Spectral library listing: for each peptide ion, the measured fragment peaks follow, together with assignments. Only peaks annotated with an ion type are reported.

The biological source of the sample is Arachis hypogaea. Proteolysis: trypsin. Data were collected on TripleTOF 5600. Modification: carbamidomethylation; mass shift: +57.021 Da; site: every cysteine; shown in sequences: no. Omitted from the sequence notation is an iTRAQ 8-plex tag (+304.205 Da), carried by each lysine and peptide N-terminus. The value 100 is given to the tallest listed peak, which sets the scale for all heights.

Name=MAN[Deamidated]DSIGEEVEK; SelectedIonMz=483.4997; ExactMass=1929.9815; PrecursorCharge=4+
#m/z (Th)  INTENSITY  annotation
451.3120  100  y1
436.2533  98  b1
622.3051  54  b3
737.3488  48  b4
507.3043  44  b2
305.2119  41  whole tag
102.0564  41  immonium E
562.3481  35  y2-H2O
408.2562  33  a1
994.5040  29  y6
824.3712  28  b5
806.3702  24  b5-H2O
479.2889  22  a2
994.4601  19  b7
580.3771  17  y2
679.4509  17  y3
796.3917  16  a5
937.4713  15  b6
919.4215  13  b6-H2O
How sure: secure